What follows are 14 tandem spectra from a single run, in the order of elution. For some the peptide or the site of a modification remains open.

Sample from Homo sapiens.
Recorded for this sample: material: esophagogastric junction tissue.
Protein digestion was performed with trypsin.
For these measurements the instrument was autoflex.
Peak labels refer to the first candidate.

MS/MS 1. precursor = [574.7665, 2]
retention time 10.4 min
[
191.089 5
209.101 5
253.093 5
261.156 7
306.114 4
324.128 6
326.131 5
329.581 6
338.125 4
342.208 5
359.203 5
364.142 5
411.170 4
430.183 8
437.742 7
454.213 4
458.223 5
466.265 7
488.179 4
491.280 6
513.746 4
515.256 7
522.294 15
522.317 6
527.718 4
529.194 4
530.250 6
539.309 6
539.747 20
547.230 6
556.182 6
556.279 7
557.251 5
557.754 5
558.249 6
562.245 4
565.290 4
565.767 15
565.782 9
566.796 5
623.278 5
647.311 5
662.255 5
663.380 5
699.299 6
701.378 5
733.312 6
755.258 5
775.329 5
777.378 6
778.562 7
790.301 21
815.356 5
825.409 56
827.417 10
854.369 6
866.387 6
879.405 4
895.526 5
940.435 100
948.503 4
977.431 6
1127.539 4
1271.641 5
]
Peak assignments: 191.089 is b2-H2O; 209.101 is b2; 253.093 is HD internal; 306.114 is b3-H2O; 324.128 is b3; 342.208 is y3-NH3; 411.170 is b4; 522.294 is y4; 530.250 is y9-H2O++; 565.767 is prec-H2O++; 790.301 is b7; 825.409 is y7; 940.435 is y8
ID: AHDSSEYAIR - 98%
PTMs: none
Chemical formula: C48H73N15O18
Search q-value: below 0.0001

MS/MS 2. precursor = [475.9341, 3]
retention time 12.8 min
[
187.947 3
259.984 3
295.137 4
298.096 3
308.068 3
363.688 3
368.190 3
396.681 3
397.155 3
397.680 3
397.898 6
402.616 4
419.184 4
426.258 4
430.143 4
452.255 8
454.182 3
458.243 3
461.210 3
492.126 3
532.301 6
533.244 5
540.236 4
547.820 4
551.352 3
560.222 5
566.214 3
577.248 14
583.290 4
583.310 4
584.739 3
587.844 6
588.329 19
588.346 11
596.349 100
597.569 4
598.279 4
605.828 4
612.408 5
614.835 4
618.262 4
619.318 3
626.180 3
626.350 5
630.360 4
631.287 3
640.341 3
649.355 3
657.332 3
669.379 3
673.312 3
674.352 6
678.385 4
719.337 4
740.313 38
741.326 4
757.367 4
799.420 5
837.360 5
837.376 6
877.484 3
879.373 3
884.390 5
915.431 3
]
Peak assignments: 452.255 is y11+++; 547.820 is y9++; 587.844 is y10-NH3++; 596.349 is y10++; 612.408 is y5; 640.341 is b11++; 669.379 is y11-NH3++
ID: AYPNRPDRPVLK - 30%

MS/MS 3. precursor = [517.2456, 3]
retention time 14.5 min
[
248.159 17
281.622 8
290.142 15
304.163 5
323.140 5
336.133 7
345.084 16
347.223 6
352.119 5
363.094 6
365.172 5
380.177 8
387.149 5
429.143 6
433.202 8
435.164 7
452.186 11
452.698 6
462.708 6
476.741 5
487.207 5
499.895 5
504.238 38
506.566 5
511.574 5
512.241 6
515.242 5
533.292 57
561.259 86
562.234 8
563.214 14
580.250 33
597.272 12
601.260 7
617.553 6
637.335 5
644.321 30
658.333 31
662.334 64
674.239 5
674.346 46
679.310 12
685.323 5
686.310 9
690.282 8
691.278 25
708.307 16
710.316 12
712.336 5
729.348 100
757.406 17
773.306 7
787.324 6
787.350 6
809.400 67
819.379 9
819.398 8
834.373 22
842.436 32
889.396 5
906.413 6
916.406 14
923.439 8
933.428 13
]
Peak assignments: 281.622 is b5-H2O++; 304.163 is y2; 433.202 is y3; 435.164 is b4-NH3; 452.186 is b4; 476.741 is y9-H2O++; 487.207 is y4-NH3; 504.238 is y4; 511.574 is prec-NH3+++; 515.242 is b10-NH3++; 562.234 is b5-H2O; 563.214 is b5-NH3; 580.250 is b5; 679.310 is b13-H2O++; 690.282 is b6-H2O; 691.278 is b6-NH3; 708.307 is b6; 712.336 is y7-NH3; 729.348 is y7; 842.436 is y8
ID: QDHAQQLAT(-18.01)AAEER - 85%
PTMs: dehydration on T9
Chemical formula: C63H100N22O24
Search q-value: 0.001

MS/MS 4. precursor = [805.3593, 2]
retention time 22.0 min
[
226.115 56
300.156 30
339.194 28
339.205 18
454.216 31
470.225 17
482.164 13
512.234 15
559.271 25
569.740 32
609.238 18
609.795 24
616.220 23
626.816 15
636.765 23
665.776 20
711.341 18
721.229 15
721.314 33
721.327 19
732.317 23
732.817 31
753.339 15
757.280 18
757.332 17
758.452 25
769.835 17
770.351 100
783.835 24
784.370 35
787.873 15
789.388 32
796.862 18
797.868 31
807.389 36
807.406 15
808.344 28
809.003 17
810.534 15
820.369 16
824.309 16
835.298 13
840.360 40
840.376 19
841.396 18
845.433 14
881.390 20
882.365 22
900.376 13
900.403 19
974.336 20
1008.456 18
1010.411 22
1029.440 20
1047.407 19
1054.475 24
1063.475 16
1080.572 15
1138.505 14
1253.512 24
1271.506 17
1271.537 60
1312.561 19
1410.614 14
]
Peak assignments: 339.205 is b4; 711.341 is b7; 721.327 is y12++; 732.317 is b13++; 732.817 is b13++ iso1; 753.339 is y6-NH3; 770.351 is y6; 796.862 is prec-NH3++; 840.376 is b8; 881.390 is y7-H2O; 882.365 is y7-NH3; 1138.505 is y9-H2O; 1253.512 is y10-H2O; 1271.537 is y10
ID: (+26.02)-AAGIDEQENWHEGK - 40%

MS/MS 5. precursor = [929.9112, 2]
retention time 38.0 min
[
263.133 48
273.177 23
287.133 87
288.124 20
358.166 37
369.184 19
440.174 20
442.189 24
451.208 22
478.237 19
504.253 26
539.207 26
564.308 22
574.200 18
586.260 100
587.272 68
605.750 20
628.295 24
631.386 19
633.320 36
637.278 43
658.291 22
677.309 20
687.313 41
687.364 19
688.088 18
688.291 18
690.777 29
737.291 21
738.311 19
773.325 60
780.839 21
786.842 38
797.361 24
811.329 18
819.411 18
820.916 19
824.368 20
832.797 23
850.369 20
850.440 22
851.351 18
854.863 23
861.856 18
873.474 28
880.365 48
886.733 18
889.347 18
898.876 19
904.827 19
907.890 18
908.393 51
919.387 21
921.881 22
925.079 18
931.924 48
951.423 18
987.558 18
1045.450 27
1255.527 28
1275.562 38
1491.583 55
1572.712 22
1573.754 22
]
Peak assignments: 287.133 is y3; 358.166 is y4; 586.260 is y6; 637.278 is b11++; 687.313 is y7; 786.842 is b14++; 850.369 is y8; 854.863 is b16-H2O++; 908.393 is b8; 951.423 is y9; 1255.527 is b11-H2O
ID: EC(+57.02)PEGHVVTYTPMAPGN - 75%

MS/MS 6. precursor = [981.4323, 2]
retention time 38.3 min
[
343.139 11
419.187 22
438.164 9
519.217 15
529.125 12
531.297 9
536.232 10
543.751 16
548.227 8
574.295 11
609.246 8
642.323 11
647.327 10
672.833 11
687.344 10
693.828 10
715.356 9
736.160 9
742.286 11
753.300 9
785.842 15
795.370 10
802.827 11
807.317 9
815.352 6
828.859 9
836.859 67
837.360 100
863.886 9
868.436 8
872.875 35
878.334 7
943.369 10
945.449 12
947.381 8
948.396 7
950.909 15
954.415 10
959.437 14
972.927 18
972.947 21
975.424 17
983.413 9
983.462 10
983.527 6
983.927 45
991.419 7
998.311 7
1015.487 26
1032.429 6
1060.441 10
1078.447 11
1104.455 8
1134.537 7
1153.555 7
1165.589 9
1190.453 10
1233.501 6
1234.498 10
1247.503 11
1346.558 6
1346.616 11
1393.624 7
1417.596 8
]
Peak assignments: 419.187 is y3; 548.227 is y4; 836.859 is y16++; 837.360 is y16++ iso1; 947.381 is y7; 972.927 is prec-NH3++; 1015.487 is b12; 1134.537 is b13-H2O; 1190.453 is y10; 1247.503 is y11; 1417.596 is y13
ID: AFAPGTGLGGDAHFDEDER - 80%

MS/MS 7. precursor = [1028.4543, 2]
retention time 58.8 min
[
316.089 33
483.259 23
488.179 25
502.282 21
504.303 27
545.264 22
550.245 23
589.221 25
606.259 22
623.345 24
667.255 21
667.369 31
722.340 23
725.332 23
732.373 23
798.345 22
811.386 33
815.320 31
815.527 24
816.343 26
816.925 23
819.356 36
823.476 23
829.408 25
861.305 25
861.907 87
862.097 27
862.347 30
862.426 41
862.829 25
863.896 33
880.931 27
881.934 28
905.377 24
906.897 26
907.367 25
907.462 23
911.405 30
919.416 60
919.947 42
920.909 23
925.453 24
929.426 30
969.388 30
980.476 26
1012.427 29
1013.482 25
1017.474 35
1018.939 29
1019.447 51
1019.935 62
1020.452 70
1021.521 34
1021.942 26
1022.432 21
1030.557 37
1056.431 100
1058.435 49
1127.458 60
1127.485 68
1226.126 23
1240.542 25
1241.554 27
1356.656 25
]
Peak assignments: 316.089 is b2-H2O; 589.221 is b5; 722.340 is y6; 725.332 is y13-H2O++; 798.345 is b7-H2O; 816.343 is b7; 861.907 is y16++; 911.405 is b8-H2O; 919.416 is y17++; 929.426 is b8; 969.388 is y8; 1019.447 is prec-H2O++; 1019.935 is prec-NH3++; 1056.431 is y9; 1127.458 is y10; 1240.542 is y11; 1241.554 is y11 iso1
ID: W(+31.99)DPTGNLLASC(+57.02)SDDMTLK - 40%

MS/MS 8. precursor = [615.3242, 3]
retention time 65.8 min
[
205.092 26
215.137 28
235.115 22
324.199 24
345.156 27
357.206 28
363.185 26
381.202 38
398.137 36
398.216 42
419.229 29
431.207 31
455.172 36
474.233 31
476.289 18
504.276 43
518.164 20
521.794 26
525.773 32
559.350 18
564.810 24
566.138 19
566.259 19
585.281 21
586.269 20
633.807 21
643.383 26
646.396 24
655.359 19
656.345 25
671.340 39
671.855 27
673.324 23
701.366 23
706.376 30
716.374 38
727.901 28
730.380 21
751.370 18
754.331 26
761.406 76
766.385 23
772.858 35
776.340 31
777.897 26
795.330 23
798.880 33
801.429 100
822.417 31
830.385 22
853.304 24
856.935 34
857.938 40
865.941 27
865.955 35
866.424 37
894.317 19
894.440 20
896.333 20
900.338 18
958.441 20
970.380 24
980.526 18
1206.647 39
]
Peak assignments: 215.137 is a2; 476.289 is y4; 646.396 is y6; 671.340 is y12++; 727.901 is y13++; 761.406 is y7; 801.429 is y14++; 856.935 is y15-H2O++; 865.941 is y15++
ID: IEFIHPQAFN(+0.98)GLTSLR - 70%

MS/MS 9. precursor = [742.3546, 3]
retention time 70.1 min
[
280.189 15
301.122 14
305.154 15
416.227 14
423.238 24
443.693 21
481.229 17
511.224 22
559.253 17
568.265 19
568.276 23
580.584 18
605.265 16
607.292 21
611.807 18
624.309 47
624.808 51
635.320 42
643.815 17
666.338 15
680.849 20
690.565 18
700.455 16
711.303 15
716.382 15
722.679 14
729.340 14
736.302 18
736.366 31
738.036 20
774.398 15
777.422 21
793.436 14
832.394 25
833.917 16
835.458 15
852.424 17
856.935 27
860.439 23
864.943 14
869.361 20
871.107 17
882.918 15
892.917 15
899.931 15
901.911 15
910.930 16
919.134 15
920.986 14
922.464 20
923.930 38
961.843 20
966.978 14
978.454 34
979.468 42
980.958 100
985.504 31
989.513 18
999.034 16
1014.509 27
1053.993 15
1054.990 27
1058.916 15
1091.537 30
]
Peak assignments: 305.154 is y2-NH3; 511.224 is b8++; 559.253 is b9-NH3++; 624.309 is b10++; 624.808 is b10++ iso1; 635.320 is y5; 680.849 is b11++; 860.439 is y14++; 978.454 is y8; 1091.537 is y9
ID: NN(+0.98)FEHIQHIIIDDAQNFR - 25%; alternatively N(+0.98)NFEHIQHIIIDDAQNFR - 25%

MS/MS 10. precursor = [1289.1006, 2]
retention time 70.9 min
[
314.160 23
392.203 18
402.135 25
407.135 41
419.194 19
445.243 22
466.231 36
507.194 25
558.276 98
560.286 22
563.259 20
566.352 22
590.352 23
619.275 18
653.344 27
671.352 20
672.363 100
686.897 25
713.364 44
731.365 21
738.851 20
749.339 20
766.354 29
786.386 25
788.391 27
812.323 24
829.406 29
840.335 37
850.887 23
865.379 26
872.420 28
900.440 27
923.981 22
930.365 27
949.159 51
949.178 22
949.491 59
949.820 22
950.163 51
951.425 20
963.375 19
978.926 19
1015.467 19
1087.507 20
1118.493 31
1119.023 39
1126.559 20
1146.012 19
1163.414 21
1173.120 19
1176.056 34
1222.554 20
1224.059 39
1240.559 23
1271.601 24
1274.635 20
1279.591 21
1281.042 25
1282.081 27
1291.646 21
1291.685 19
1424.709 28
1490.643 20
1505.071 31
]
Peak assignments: 466.231 is y4; 558.276 is b5; 653.344 is b6-H2O; 671.352 is b6; 766.354 is y14-H2O++; 829.406 is y7; 900.440 is y8; 1015.467 is y9; 1118.493 is y21++; 1291.646 is y11
ID: VELSEINGDAGSNYIN(+0.98)ASYIDGFK - 40%; alternatively VELSEIN(+0.98)GDAGSNYINASYIDGFK - 25%

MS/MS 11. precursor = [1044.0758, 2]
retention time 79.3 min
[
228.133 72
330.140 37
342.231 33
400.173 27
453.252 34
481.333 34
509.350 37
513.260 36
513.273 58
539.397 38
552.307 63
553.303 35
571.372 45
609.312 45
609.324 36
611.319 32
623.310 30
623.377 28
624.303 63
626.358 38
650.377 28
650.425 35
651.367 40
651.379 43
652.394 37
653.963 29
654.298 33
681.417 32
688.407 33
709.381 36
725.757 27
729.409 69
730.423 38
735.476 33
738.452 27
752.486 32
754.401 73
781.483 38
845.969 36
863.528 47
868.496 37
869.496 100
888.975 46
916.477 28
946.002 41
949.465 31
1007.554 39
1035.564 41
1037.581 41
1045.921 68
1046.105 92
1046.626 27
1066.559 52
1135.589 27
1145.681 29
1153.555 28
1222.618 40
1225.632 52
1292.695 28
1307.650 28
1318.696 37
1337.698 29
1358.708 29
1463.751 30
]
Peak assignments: 453.252 is b4; 552.307 is b5; 651.379 is b6; 729.409 is y6; 863.528 is b8; 1035.564 is prec-NH3++; 1135.589 is y10-H2O; 1153.555 is y10
ID: NPLQVVLVATHADIMNVPR - 35%

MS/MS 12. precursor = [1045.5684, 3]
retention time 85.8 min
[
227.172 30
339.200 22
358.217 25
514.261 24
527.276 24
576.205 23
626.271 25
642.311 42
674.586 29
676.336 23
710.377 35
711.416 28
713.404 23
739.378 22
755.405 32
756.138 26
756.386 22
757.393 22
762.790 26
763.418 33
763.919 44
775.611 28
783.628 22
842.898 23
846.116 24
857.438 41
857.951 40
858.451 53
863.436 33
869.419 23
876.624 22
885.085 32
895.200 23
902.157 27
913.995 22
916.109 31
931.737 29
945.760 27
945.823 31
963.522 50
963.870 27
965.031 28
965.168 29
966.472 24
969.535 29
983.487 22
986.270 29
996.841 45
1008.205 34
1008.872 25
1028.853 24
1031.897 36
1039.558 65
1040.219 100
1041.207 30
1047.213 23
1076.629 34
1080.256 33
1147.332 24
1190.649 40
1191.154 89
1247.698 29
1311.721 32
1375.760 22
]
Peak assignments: 514.261 is b5; 642.311 is b6; 755.405 is b7; 763.418 is y13++; 763.919 is y13++ iso1; 857.438 is y15++; 869.419 is b8; 913.995 is y16++; 963.522 is y17++; 969.535 is y26+++; 983.487 is b9; 1039.558 is b19++; 1076.629 is y19++; 1190.649 is y21++; 1191.154 is y21++ iso1; 1375.760 is y24++
ID: IDGVEQLNNILVIGMTNRPDLIDEALLR - 90%
PTMs: none
Chemical formula: C136H232N38O44S
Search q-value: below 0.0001

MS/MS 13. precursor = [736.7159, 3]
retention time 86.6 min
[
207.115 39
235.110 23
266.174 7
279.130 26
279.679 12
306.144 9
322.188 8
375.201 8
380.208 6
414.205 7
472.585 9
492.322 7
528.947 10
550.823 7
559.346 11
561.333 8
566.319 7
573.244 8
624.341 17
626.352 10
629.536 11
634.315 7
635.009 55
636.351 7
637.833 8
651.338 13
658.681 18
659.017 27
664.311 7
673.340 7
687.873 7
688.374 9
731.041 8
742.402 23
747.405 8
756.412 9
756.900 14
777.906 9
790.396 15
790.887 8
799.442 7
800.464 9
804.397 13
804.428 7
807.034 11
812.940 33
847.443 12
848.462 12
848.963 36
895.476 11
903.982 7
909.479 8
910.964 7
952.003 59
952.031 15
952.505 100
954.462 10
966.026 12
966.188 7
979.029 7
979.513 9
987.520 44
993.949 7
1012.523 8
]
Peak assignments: 207.115 is a2; 235.110 is b2; 279.130 is y2; 306.144 is b3; 322.188 is HLA internal; 375.201 is VFQ internal; 635.009 is y16+++; 658.681 is y17+++; 659.017 is y17+++ iso1; 673.340 is y11++; 731.041 is prec-NH3+++; 790.396 is y13++; 804.397 is y6; 952.003 is y16++; 952.505 is y16++ iso1; 987.520 is y17++
ID: SFAPILPHLAEEVFQHIPY - 55%

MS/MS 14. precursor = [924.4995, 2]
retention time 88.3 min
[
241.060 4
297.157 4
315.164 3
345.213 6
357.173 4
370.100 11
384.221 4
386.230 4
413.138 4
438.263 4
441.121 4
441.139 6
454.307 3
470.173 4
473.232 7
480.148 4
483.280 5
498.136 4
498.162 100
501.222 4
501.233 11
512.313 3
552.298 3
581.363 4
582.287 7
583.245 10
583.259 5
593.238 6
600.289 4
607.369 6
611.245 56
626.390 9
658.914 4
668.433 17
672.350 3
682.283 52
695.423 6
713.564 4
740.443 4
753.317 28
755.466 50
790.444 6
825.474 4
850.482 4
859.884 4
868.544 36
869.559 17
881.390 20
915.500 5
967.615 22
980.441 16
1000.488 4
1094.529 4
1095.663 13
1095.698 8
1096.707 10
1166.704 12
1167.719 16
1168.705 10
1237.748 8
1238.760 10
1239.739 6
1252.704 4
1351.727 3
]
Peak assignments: 241.060 is b2; 345.213 is y3; 370.100 is b3; 384.221 is LAAQ internal; 441.139 is b4; 480.148 is b5-H2O; 498.162 is b5; 593.238 is b6-H2O; 611.245 is b6; 668.433 is y6; 682.283 is b7; 695.423 is y14-H2O++; 753.317 is b8; 755.466 is y7; 868.544 is y8; 881.390 is b9; 915.500 is prec-H2O++; 967.615 is y9; 980.441 is b10; 1095.663 is y10; 1166.704 is y11; 1237.748 is y12; 1238.760 is y12 iso1
ID: C(+39.99)PEAGLAAQVISPLLTPK - 75%